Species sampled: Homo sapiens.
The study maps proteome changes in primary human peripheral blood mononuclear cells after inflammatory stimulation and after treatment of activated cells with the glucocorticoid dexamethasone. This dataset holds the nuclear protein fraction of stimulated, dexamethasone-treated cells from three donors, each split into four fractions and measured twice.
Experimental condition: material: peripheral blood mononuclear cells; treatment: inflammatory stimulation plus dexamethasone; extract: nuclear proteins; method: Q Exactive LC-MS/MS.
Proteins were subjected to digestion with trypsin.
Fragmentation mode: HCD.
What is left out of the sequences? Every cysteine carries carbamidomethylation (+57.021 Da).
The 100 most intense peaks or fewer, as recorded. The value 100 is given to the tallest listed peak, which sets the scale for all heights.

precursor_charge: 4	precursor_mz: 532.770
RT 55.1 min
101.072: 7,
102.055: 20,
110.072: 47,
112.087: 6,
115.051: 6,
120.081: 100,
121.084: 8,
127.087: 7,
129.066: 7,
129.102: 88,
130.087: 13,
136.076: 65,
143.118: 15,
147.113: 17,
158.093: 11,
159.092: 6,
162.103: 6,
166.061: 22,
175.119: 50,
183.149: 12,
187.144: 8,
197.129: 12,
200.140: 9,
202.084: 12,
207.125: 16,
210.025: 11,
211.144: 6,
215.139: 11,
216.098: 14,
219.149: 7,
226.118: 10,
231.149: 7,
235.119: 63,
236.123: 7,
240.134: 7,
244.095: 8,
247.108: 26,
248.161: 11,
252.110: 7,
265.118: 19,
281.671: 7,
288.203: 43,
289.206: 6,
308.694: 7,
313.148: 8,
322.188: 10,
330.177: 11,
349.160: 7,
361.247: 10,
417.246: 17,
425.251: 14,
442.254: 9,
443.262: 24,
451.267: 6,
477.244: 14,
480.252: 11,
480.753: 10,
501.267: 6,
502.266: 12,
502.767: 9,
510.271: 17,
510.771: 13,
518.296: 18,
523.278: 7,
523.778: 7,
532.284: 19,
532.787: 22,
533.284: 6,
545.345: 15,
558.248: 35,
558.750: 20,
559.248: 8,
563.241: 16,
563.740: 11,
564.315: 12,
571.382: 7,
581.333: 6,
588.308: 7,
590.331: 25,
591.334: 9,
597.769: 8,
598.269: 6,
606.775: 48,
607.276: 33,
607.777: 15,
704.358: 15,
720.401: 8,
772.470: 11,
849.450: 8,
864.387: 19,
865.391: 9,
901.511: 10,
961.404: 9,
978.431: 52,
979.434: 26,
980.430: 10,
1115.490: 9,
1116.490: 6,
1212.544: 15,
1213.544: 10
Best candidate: SNKIFVGGIPHNCGETELR
Confidence in the match: high
Calculated monoisotopic mass: 2127.0531 Da
Protein match: DAZ-associated protein 1 (DAZAP1, Q96EP5)
Protein positions: 112-130
Organism: Homo sapiens
Precursor neutral mass: 2127.051 Da
Residues whose order the peaks leave open: S1-N2, V6-I9, G14-E15
Fragment ions: 175.119 = y1, 288.203 = y2, 417.246 = y3, 518.296 = y4, 704.358 = y6, 864.387 = y7, 978.431 = y8, 1115.490 = y9, 558.248 = y9^2, 1212.544 = y10, 606.775 = y10^2, 202.084 = b2, 330.177 = b3, 443.262 = b4, 590.331 = b5, 158.093 = y1-17, 501.267 = y4-17, 961.404 = y8-17, 597.769 = y10-18^2, 313.148 = b3-17, 425.251 = b4-18, 115.051 = internal GG, 183.149 = internal IP-28, 207.125 = internal PH-28, 211.144 = internal IP, 235.119 = internal PH, 252.110 = internal HN, 349.160 = internal PHN, 102.055 = E immonium, 110.072 = H immonium, 112.087 = R-17 immonium, 120.081 = F immonium, 121.084 = F immonium iso1, 236.123 = internal PH iso1, 289.206 = y2 iso1, 558.750 = y9^2 iso1, 559.248 = y9^2 iso2, 591.334 = b5 iso1, 598.269 = y10-18^2 iso1, 607.276 = y10^2 iso1, 607.777 = y10^2 iso2, 865.391 = y7 iso1, 979.434 = y8 iso1, 980.430 = y8 iso2, 1116.490 = y9 iso1, 1213.544 = y10 iso1